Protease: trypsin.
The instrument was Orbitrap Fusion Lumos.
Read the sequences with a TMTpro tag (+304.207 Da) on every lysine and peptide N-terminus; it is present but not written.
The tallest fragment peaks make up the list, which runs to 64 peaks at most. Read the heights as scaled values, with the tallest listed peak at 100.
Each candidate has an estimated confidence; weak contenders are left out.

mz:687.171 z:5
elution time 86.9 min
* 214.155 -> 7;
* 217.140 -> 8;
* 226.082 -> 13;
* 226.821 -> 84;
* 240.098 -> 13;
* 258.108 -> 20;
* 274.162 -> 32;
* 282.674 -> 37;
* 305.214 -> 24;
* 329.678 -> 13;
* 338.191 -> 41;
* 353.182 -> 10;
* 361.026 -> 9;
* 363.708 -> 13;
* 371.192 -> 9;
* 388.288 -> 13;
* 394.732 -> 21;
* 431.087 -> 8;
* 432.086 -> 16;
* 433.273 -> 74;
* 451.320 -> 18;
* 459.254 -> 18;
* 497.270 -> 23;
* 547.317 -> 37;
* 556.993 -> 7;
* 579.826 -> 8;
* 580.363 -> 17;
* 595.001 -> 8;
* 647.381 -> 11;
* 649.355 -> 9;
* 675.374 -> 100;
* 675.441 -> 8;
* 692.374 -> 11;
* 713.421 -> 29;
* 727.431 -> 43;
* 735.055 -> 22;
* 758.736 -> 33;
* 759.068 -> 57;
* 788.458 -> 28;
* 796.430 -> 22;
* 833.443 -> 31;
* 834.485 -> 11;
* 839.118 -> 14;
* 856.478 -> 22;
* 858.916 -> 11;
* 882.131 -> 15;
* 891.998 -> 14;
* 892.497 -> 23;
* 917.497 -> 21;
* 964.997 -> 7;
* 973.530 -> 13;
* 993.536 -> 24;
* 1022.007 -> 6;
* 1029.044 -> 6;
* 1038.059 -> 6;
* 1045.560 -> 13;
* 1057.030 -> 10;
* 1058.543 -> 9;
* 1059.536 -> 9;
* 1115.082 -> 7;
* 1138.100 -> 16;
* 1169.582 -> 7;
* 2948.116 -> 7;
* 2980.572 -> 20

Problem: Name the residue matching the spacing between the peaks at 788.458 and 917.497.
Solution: Between the peaks lies a gap of 129.039, matching glutamate (E), for which the residue mass is 129.043.

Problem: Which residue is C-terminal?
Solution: Lysine (K)

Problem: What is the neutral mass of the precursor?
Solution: It is 3430.819 Da, since (m/z − 1.00728) × 5 gives that value.

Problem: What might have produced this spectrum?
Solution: QNQLEQLAEQYDELKHEFEK - 99%

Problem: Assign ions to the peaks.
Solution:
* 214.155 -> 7 [?];
* 217.140 -> 8 [?];
* 226.082 -> 13 [?];
* 226.821 -> 84 [?];
* 240.098 -> 13 [int(EQ-H2O)];
* 258.108 -> 20 [int(EQ)];
* 274.162 -> 32 [?];
* 282.674 -> 37 [?];
* 305.214 -> 24 [cleaved tag];
* 329.678 -> 13 [?];
* 338.191 -> 41 [?];
* 353.182 -> 10 [int(QLE-H2O)];
* 361.026 -> 9 [?];
* 363.708 -> 13 [?];
* 371.192 -> 9 [int(QLE)];
* 388.288 -> 13 [?];
* 394.732 -> 21 [?];
* 431.087 -> 8 [?];
* 432.086 -> 16 [?];
* 433.273 -> 74 [b1+];
* 451.320 -> 18 [y1+];
* 459.254 -> 18 [?];
* 497.270 -> 23 [y5++];
* 547.317 -> 37 [b2+];
* 556.993 -> 7 [?];
* 579.826 -> 8 [?];
* 580.363 -> 17 [y2+];
* 595.001 -> 8 [y9+++];
* 647.381 -> 11 [a3+];
* 649.355 -> 9 [y10+++];
* 675.374 -> 100 [b3+];
* 675.441 -> 8 [int(ELK)];
* 692.374 -> 11 [?];
* 713.421 -> 29 [y6++];
* 727.431 -> 43 [y3+];
* 735.055 -> 22 [y12+++];
* 758.736 -> 33 [y13+++];
* 759.068 -> 57 [y13+++ isotope];
* 788.458 -> 28 [b4+];
* 796.430 -> 22 [y14+++];
* 833.443 -> 31 [?];
* 834.485 -> 11 [y8++];
* 839.118 -> 14 [y15+++];
* 856.478 -> 22 [y4+];
* 858.916 -> 11 [?];
* 882.131 -> 15 [y16+++];
* 891.998 -> 14 [y9++];
* 892.497 -> 23 [y9++ isotope];
* 917.497 -> 21 [b5+];
* 964.997 -> 7 [?];
* 973.530 -> 13 [y10++];
* 993.536 -> 24 [y5+];
* 1022.007 -> 6 [?];
* 1029.044 -> 6 [y11-NH3++];
* 1038.059 -> 6 [?];
* 1045.560 -> 13 [b6+];
* 1057.030 -> 10 [?];
* 1058.543 -> 9 [?];
* 1059.536 -> 9 [?];
* 1115.082 -> 7 [?];
* 1138.100 -> 16 [?];
* 1169.582 -> 7 [?];
* 2948.116 -> 7 [?];
* 2980.572 -> 20 [?]